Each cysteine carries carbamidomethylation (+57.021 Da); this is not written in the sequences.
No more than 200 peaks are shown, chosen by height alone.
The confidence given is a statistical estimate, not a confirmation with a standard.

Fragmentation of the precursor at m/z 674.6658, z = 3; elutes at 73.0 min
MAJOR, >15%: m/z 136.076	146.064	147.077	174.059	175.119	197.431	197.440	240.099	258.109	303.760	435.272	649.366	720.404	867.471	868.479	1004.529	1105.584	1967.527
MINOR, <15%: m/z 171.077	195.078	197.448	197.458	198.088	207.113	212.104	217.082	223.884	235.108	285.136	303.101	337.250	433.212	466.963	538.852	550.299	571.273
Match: (ac)-MEQLSTANTHFAVDLFR, 99%
Modified residues: acetylation on the N-terminus
Chemical formula: C89H136N24O28S
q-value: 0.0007
Species: Equus caballus
Residues whose order the peaks leave open: Q3-N8, L15-F16
Explained peaks: 175.119 = y1; 435.272 = y3; 550.299 = y4; 649.366 = y5; 720.404 = y6; 867.471 = y7; 1004.529 = y8; 1105.584 = y9; 174.059 = b1; 303.101 = b2; 146.064 = a1; 240.099 = internal EQ-H2O; 258.109 = internal EQ; 285.136 = internal HF; 433.212 = internal FAVD; 868.479 = y7 M+1

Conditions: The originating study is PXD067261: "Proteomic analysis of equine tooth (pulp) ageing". Organism of origin: Equus caballus. Label-free proteomics of horse cheek tooth dental pulp to characterise protein changes with ageing and dental disease. Teeth came from mature adult, old healthy and diseased (apical infection) horses, with old healthy teeth as age-matched controls for disease. Sample details: material: dental pulp of cheek tooth; extract: guanidine hydrochloride extract. The proteins underwent trypsin digestion. Which instrument? Q Exactive HF.